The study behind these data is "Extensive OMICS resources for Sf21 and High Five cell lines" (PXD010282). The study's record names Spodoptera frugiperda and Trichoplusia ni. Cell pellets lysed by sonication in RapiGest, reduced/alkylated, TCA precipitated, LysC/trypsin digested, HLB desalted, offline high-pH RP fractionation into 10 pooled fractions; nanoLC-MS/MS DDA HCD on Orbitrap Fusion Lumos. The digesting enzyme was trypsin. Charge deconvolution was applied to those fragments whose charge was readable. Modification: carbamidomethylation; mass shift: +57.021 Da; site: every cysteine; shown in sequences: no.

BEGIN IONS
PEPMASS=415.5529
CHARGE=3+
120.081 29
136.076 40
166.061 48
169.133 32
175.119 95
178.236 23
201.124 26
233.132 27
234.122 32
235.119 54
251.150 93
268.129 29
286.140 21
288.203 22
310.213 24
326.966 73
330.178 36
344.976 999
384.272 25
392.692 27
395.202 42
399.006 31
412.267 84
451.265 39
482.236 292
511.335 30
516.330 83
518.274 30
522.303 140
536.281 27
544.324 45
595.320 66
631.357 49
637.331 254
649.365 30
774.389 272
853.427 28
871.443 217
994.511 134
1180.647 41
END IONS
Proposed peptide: M(+15.99)LIPHDAYIR (0.99)
PTMs: oxidation on M1 | Molecular formula: C56H89N15O15S | Calculated monoisotopic mass: 1243.6383 Da | Precursor error: -1.2 ppm | Intensity explained: 33% | Measured neutral mass: 1243.637 Da | Order not fixed by the main ion series: M1-I3
Peak assignments:
136.08,imm. Y
175.12,y1
233.13,a2
288.20,y2
310.21,b3-CH4SO
451.27,y3
522.30,y4
544.32,b5-CH4SO
637.33,y5
774.39,y6
853.43,y7-H2O
871.44,y7